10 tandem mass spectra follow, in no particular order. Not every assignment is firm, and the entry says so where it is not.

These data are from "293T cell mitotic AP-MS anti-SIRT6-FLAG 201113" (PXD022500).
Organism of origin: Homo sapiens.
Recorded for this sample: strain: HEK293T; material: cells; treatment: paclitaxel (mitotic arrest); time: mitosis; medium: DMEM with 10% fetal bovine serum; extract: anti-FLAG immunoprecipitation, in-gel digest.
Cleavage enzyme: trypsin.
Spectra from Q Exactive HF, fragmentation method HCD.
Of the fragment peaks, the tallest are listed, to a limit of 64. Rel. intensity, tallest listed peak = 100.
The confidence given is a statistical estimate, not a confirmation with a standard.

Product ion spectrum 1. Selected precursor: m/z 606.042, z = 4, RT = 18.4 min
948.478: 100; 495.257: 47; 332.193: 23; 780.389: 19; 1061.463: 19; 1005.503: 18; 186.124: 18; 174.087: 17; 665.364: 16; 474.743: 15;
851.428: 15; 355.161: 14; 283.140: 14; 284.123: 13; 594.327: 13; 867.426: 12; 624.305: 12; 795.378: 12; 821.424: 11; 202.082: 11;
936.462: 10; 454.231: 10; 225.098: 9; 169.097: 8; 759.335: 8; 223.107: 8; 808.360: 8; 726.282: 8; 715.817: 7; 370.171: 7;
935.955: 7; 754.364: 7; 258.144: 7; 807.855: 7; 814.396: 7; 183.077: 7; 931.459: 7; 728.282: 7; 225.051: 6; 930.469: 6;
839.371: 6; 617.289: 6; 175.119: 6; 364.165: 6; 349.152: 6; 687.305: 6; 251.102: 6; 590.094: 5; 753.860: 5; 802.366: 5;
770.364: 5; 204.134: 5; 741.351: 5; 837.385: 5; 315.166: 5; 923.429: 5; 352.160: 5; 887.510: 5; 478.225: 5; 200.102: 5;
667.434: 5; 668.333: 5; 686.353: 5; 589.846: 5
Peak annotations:
- 169.097: int. PA
- 174.087: a2
- 202.082: b2
- 223.107: int. SY-CO
- 251.102: int. SY
- 258.144: y2-NH3
- 284.123: int. PAD
- 315.166: y3-NH3
- 332.193: y3
- 349.152: int. YGQ
- 355.161: int. PADA
- 364.165: b7-H2O 2+
- 454.231: int. PADAV
- 474.743: y9 2+
- 478.225: y4-NH3
- 495.257: y4
- 594.327: y5
- 617.289: int. PADAVY
- 624.305: y18 3+
- 665.364: y6
- 753.860: y14 2+
- 754.364: y14 2+ iso1
- 780.389: y7
- 851.428: y8
- 867.426: y17 2+
- 930.469: y9-H2O
- 931.459: y9-NH3
- 935.955: y18 2+
- 936.462: y18 2+ iso1
- 948.478: y9
Peptide call: NSSYVHGGLDSNGK[+57.0215]PADAVYGQK
Assignment confidence: 0.50
Also possible: NSSYVHGGLD[+57.0215]SNGKPADAVYGQK (prob. 0.25); none of these (prob. 0.25)

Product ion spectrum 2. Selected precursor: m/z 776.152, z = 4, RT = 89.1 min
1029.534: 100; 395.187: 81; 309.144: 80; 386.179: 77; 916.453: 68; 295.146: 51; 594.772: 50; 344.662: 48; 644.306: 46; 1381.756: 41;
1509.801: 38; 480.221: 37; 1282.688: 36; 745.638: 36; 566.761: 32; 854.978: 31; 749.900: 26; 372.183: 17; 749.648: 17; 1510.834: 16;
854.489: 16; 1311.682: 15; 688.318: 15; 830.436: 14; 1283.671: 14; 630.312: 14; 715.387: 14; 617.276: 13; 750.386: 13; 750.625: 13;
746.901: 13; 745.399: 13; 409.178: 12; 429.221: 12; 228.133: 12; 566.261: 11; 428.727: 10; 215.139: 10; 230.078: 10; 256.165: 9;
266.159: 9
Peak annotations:
- 256.165: int. GVV
- 266.159: a2
- 309.144: b5 2+
- 344.662: b6 2+
- 386.179: b7-H2O 2+
- 395.187: b7 2+
- 480.221: b4
- 617.276: b5
- 688.318: b6
- 1311.682: y25 2+
Peptide call: [+57.0215]-HVDAHATLSDGVVVQVMGLLSNSGQPERK
Assignment confidence: 0.35
Also possible: none of these (prob. 0.65)

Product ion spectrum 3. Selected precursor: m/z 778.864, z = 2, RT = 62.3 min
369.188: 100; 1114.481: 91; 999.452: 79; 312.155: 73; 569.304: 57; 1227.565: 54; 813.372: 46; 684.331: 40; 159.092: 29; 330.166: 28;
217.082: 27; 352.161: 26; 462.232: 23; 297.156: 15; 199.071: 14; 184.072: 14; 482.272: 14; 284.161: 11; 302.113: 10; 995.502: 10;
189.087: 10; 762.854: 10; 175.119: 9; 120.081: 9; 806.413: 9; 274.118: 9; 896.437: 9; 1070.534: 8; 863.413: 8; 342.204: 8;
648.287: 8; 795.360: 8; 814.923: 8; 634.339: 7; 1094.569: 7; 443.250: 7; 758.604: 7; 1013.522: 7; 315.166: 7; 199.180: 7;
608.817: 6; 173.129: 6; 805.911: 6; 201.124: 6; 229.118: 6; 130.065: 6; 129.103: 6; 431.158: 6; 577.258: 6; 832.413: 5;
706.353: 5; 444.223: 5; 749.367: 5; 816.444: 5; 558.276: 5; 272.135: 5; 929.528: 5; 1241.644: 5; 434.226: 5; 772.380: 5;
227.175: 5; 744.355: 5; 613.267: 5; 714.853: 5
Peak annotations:
- 159.092: immonium W
- 173.129: int. SL-CO
- 175.119: y1
- 189.087: a2
- 199.071: b2-H2O
- 199.180: int. IL-CO
- 201.124: int. SL
- 217.082: b2
- 227.175: int. IL
- 229.118: int. LD
- 272.135: y2
- 274.118: int. DW-CO
- 302.113: int. DW
- 312.155: b3-H2O
- 330.166: b3
- 342.204: int. ILD
- 352.161: y3-NH3
- 369.188: y3
- 431.158: int. DWE
- 443.250: b4
- 482.272: y4
- 558.276: b5
- 569.304: y5
- 684.331: y6
- 744.355: b6
- 795.360: y7-H2O
- 813.372: y7
- 999.452: y8
- 1114.481: y9
- 1227.565: y10
Peptide call: DTILDWEDSLPD[-18.0106]R
Assignment confidence: 0.90
Chemical formula: C68H101N17O25
Monoisotopic mass: 1555.7155 Da
Backbone bonds with an ion: 11 of 12
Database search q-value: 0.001
Protein match: NAD-dependent protein deacylase sirtuin-6 (SIRT6, Q8N6T7)

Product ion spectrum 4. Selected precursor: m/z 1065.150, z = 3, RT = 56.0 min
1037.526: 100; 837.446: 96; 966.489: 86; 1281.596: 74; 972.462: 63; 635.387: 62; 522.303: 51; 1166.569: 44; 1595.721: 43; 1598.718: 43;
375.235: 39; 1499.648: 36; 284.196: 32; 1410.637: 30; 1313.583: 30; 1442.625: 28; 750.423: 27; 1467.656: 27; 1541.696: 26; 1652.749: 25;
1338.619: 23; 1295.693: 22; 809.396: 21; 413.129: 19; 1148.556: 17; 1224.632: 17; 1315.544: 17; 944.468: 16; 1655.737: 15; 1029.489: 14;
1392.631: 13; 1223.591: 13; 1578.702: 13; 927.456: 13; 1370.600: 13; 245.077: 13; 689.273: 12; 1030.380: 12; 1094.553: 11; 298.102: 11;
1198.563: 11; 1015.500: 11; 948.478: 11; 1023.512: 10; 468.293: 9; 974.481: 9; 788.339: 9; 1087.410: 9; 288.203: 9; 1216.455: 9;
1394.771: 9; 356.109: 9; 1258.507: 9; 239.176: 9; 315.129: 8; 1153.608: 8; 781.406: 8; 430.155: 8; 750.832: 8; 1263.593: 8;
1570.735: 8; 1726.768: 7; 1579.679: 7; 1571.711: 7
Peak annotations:
- 245.077: int. ED
- 284.196: b3
- 288.203: y2
- 315.129: int. GQE
- 375.235: y3
- 430.155: int. GQED
- 522.303: y4
- 635.387: y5
- 781.406: a7
- 809.396: b7
- 837.446: y7
- 944.468: a8
- 948.478: y8-H2O
- 966.489: y8
- 972.462: b8
- 1037.526: y9
- 1148.556: y10-H2O
- 1166.569: y10
- 1198.563: b10
- 1263.593: y11-H2O
- 1281.596: y11
- 1313.583: b11
- 1392.631: y12-H2O
- 1410.637: y12
- 1499.648: b12
- 1578.702: y14-NH3
- 1595.721: y14
- 1598.718: b13
- 1655.737: b14
Peptide call: ALVLDC[+57.0215]HYPEDE[+57.0215]VGQEDEAESDIFSIR
Assignment confidence: 0.35
Also possible: ALVLDC[+57.0215]HYPED[+57.0215]EVGQEDEAESDIFSIR (prob. 0.30); none of these (prob. 0.35)

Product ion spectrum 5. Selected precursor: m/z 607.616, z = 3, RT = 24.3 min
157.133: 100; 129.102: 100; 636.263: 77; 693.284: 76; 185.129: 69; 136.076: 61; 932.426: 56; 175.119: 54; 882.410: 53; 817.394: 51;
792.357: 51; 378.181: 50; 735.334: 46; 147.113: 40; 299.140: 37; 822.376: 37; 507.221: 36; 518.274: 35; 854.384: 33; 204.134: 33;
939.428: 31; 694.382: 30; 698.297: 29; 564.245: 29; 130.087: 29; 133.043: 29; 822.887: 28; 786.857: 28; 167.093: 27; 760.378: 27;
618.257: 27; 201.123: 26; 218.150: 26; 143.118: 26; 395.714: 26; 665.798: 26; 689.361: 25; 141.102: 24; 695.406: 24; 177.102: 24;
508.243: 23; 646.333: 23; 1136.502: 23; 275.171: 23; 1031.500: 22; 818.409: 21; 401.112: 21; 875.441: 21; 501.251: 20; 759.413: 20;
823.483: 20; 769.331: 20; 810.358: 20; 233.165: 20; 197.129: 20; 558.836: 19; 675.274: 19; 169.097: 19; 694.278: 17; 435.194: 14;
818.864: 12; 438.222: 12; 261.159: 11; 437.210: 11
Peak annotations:
- 129.102: y1-H2O
- 130.087: y1-NH3
- 133.043: immonium C(cam)
- 147.113: y1
- 157.133: a2
- 185.129: b2
- 201.123: y2-NH3
- 218.150: y2
- 378.181: y3
- 507.221: y4
- 618.257: y5-H2O
- 636.263: y5
- 735.334: y6
- 786.857: y13-CH4SO 2+
- 810.358: y13-NH3 2+
- 818.864: y13 2+
- 822.376: y14-CH4SO 2+
- 854.384: y14 2+
- 875.441: b8-CH4SO
- 882.410: y7
- 939.428: b8
- 1136.502: y10-CH4SO
Peptide call: LAELH[+57.0215]GNM[+15.9949]FVEEC[+57.0215]AK
Assignment confidence: 0.30
Also possible: LAELHGNM[+15.9949]FVE[+57.0215]EC[+57.0215]AK (prob. 0.15); LAELHGNM[+15.9949]FVEE[+57.0215]C[+57.0215]AK (prob. 0.15); LAE[+57.0215]LHGNM[+15.9949]FVEEC[+57.0215]AK (prob. 0.10); none of these (prob. 0.30)

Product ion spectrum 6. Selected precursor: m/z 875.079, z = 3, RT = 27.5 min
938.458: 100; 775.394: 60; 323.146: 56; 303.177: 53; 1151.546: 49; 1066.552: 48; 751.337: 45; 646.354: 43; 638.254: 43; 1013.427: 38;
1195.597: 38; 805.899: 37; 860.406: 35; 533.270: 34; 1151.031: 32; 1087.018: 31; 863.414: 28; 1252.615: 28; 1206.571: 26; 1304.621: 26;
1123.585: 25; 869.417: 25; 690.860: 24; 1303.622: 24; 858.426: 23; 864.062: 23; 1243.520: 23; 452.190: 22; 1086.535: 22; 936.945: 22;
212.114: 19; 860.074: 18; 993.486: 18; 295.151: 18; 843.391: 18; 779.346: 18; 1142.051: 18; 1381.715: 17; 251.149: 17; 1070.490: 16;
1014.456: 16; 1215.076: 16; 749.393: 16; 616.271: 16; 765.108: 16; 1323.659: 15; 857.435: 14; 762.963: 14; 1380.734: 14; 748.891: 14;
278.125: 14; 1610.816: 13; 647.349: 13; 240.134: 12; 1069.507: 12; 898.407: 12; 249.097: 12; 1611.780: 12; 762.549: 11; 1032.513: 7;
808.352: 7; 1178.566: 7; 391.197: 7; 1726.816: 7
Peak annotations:
- 249.097: b2-NH3
- 303.177: y2
- 452.190: b4
- 533.270: y4
- 646.354: y5
- 775.394: y6
- 779.346: b12 2+
- 843.391: b13 2+
- 938.458: y7
- 1066.552: y8
- 1086.535: y16 2+
- 1178.566: y9-NH3
- 1195.597: y9
Peptide call: HQEGEIFDTEK[+114.0317]EKYEITEQR
Assignment confidence: 0.25
Also possible: none of these (prob. 0.75)

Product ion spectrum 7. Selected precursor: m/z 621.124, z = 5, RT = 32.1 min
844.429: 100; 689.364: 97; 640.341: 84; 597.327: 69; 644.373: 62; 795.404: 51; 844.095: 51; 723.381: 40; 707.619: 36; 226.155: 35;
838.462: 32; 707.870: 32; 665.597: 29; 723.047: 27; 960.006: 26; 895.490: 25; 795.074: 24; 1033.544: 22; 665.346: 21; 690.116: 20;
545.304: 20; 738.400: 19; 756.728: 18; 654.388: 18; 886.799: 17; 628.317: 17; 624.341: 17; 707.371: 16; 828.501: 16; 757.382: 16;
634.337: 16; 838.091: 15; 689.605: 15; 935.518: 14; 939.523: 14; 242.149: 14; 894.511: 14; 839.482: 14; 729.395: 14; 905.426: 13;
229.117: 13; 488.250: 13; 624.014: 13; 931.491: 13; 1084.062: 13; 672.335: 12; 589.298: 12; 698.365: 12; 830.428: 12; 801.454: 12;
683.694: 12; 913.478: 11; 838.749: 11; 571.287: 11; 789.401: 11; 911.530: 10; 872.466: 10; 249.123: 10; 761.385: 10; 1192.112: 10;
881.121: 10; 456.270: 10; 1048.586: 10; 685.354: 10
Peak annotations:
- 242.149: b3
- 545.304: y4
- 644.373: y5
- 729.395: b7
- 761.385: b14 2+
- 828.501: y7
- 830.428: b8
- 895.490: y15-H2O 2+
- 913.478: b9-H2O
- 931.491: b9
Peptide call: GLAPKFDTTFESARPTQTHM[+57.0215]ALVQLER
Assignment confidence: 0.25
Also possible: GLAPKFDTTFESARPTQTH[+57.0215]MALVQLER (prob. 0.15); none of these (prob. 0.60)

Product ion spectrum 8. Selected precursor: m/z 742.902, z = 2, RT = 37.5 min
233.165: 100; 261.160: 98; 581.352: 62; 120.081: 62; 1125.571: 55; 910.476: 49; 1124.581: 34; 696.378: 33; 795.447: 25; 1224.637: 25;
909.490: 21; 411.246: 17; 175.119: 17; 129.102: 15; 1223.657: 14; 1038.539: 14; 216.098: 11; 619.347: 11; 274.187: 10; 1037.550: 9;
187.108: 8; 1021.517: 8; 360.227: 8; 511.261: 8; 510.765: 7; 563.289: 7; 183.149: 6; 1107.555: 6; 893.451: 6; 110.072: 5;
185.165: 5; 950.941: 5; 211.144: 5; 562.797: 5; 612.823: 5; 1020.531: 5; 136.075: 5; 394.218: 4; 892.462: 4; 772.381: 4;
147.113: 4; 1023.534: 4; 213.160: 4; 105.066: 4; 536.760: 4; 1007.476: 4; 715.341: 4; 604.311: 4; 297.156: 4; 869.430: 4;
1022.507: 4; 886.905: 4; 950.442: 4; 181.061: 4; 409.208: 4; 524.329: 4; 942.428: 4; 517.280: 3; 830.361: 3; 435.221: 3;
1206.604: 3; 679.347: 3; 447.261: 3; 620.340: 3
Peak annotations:
- 110.072: immonium H
- 120.081: immonium F
- 175.119: y1
- 185.165: int. LV-CO
- 187.108: int. VS
- 213.160: int. LV
- 216.098: int. SQ
- 233.165: a2
- 261.160: b2
- 274.187: y2
- 360.227: b3
- 394.218: y3-NH3
- 411.246: y3
- 447.261: b4
- 510.765: y9-H2O 2+
- 511.261: y9-NH3 2+
- 524.329: y4
- 563.289: y10 2+
- 581.352: y5
- 604.311: y11-NH3 2+
- 612.823: y11 2+
- 679.347: y6-NH3
- 696.378: y6
- 772.381: b7-NH3
- 795.447: y7
- 892.462: y8-H2O
- 893.451: y8-NH3
- 910.476: y8
- 1020.531: y9-H2O
- 1021.517: y9-NH3
- 1038.539: y9
- 1107.555: y10-H2O
- 1125.571: y10
- 1224.637: y11
Peptide call: FLVSQN[+0.9840]VDGLHVR
Assignment confidence: 0.75
Also possible: FLVSQ[+0.9840]NVDGLHVR (prob. 0.25)
Protein match: NAD-dependent protein deacylase sirtuin-6 (SIRT6, Q8N6T7)

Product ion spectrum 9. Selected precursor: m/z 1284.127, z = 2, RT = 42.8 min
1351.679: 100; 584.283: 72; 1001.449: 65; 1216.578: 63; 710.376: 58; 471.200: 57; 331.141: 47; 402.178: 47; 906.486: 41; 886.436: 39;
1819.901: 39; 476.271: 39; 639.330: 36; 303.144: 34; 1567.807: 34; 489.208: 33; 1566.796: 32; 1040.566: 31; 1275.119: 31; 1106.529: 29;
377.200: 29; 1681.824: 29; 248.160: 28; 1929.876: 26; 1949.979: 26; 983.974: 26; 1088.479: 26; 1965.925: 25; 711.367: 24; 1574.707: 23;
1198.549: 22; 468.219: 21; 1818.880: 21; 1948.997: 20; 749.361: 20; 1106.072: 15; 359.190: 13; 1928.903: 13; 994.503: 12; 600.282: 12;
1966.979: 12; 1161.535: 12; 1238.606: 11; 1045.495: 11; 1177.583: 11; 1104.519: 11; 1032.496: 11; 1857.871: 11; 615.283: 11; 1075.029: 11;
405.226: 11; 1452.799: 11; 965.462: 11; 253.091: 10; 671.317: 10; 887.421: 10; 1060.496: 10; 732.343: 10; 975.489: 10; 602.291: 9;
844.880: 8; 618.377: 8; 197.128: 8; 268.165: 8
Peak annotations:
- 197.128: int. PV
- 248.160: y2
- 253.091: int. HD
- 268.165: int. PVA
- 303.144: a2
- 331.141: b2
- 359.190: y3-H2O
- 377.200: y3
- 402.178: b3
- 468.219: int. HDSK
- 471.200: b4-H2O
- 476.271: y4
- 489.208: b4
- 584.283: b5-H2O
- 602.291: b5
- 639.330: y5
- 710.376: y6
- 749.361: b6
- 886.436: b7
- 906.486: y8
- 1001.449: b8
- 1075.029: y20-NH3 2+
- 1088.479: b9
- 1198.549: b10-H2O
- 1216.578: b10
- 1275.119: parent-H2O 2+
- 1351.679: y13
- 1566.796: y15
- 1567.807: y15 iso1
- 1574.707: b14
- 1681.824: y16
- 1818.880: y17
- 1857.871: b17
- 1928.903: b18
- 1965.925: y18
Peptide call: [+57.0215]-SWASLFHDSKPSSSSPVAYVETK
Assignment confidence: 0.70
Also possible: none of these (prob. 0.30)

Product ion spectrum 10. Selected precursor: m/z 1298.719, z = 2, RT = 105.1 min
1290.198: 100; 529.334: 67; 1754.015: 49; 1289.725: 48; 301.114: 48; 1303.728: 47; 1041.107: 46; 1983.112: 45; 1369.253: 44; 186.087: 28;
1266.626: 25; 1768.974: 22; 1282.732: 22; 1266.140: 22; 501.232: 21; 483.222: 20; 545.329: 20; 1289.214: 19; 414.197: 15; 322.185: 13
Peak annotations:
- 186.087: b2
- 301.114: b3
- 414.197: b4
- 483.222: b5-H2O
- 501.232: b5
- 529.334: y5
- 1282.732: y12
- 1289.725: parent-H2O 2+
- 1290.198: parent-NH3 2+
- 1768.974: y17
- 1983.112: y19
Peptide call: NADLSITLGTSLQIRP[+15.9949]SGNLPLATK
Assignment confidence: 0.25
Also possible: NADLSITLGTSLQIRPSGNLP[+15.9949]LATK (prob. 0.10); none of these (prob. 0.65)